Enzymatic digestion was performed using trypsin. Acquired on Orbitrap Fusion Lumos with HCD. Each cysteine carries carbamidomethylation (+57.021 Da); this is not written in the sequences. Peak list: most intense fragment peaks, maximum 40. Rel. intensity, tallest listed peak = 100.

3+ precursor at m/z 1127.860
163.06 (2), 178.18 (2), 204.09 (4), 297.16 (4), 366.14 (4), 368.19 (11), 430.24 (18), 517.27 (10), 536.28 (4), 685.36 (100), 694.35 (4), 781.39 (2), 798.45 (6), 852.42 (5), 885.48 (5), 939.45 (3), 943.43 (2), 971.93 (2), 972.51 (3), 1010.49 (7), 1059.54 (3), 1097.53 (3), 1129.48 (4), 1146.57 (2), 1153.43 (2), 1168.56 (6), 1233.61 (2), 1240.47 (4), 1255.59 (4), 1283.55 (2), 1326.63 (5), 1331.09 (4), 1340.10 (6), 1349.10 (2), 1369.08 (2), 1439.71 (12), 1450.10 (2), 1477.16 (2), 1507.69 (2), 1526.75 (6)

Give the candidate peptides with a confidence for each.
GPAAAPASASASASASALSGGSSSSCSSSSSLPASPASR - near certain

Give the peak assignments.
685.36 (y(7)), 430.24 (y(4)), 1439.71 (b(18)), 368.19 (b(5)), 517.27 (y(5)), 1010.49 (b(13)), 1168.56 (b(15)), 798.45 (y(8)), 1526.75 (b(19)), 852.42 (b(11)), 1326.63 (b(17)), 885.48 (y(9)), 694.35 (b(9)), 536.28 (b(7)), 297.16 (b(4)), 1255.59 (b(16)), 972.51 (y(10)), 1059.54 (y(11)), 1097.53 (b(14)), 939.45 (b(12)), 1507.69 (y(34) 2+), 1233.61 (y(13)), 781.39 (b(10)), 971.93 (y(21) 2+), 1146.57 (y(12))

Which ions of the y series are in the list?
y4, y5, y7, y8, y9, y10, y11, y12, y13, y21 and y34.

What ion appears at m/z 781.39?
What appears at m/z 781.39 is b(10), namely the first 10 residues (GPAAAPASAS), charge 1+.

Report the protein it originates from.
Coiled-coil domain-containing protein 177 (Ccdc177, Q3UHB8, Mus musculus), residues 165 to 203.

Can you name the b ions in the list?
b4, b5, b7, b9, b10, b11, b12, b13, b14, b15, b16, b17, b18 and b19.